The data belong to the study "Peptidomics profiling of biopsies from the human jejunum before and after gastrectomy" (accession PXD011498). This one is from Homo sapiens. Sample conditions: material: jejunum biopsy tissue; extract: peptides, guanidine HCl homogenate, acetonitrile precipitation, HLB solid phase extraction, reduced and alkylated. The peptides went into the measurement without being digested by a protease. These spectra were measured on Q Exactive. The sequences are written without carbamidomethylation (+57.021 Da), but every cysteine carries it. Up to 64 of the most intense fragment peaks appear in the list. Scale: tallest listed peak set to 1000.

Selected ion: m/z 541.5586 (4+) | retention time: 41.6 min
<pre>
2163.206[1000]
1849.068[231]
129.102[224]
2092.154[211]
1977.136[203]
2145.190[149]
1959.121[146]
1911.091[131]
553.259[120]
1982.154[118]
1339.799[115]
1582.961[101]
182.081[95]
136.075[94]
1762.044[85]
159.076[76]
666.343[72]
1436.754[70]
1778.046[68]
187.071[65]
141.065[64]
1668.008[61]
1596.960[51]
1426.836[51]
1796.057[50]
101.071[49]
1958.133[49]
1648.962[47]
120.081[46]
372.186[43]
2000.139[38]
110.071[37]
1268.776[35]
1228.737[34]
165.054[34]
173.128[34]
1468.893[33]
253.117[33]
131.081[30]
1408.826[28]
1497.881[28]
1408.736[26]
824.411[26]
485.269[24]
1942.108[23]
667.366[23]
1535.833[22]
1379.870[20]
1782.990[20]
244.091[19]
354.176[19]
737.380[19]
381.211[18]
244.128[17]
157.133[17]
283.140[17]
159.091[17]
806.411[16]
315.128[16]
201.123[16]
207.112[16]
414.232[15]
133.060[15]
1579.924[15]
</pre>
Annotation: 182.081: y1 +Y | 253.117: y2 +A | 381.211: y3 +K | 553.259: y5 +GD | 666.343: y6 +L | 737.380: y7 +A | 824.411: y8 +S | 1648.962: y15 | 1762.044: y16 +I | 1849.068: y17 +S | 1977.136: y18 +Q | 2092.154: y19 +D | 187.071: b2 +AD | 315.128: b3 +Q | 1339.799: b12 | 1426.836: b13 +S | 1497.881: b14 +A | 1782.990: b17 +LGD | 1911.091: b18 +K | 1982.154: b19 +A | 806.411: y8-H2O | 1959.121: y18-H2O | 1408.826: b13-H2O | 159.076: a2 | 2163.206: precursor | 173.128: internal SI-CO | 201.123: internal SI | 244.091: internal DQ | 244.128: internal DK | 372.186: internal GDKA | 414.232: internal LGDK | 101.071: immonium Q | 136.075: immonium Y
First choice: ADQSIKVRISLKSALGDKAY, 0.99
Modifications: none
Theoretical neutral mass: 2162.2059 Da
Mass error: -0.3 ppm
Share of listed intensity explained: 69%
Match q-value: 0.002
Order not shown by the fragments: K6-K12, G16-D17